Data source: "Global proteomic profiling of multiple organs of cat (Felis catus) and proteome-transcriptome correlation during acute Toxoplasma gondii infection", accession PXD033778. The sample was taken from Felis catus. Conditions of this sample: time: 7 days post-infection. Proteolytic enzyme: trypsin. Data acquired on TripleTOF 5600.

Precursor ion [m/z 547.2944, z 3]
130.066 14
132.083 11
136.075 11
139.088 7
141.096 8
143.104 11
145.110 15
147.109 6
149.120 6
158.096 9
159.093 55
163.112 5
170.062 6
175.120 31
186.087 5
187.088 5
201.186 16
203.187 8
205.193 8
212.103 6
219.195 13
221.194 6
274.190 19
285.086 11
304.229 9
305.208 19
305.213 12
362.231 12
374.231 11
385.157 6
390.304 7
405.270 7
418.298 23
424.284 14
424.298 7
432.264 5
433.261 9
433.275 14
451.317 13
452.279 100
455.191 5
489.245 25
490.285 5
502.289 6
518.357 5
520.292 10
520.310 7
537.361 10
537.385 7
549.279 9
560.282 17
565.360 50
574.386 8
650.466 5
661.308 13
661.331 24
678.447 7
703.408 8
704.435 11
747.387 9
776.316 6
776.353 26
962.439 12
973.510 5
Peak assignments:
159.093: Imm-W
175.120: y1
186.087: int. GQ
305.213: whole tag
424.284: a1
452.279: b1
489.245: y4
537.361: a2
560.282: y5
565.360: b2
650.466: a3
661.331: y6
678.447: b3
776.353: y7
962.439: y8
Best candidate: [+304.2054]-FLIWDTAGQER - 0.99
PTMs: an iTRAQ 8-plex tag on the N-terminus; Elemental formula: C68[13C]7H114N19[15N]O21; Share of listed intensity explained: 46%; Bond coverage: 8 of 10; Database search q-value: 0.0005; Precursor neutral mass: 1638.861 Da; Residues whose order the peaks leave open: G8-E10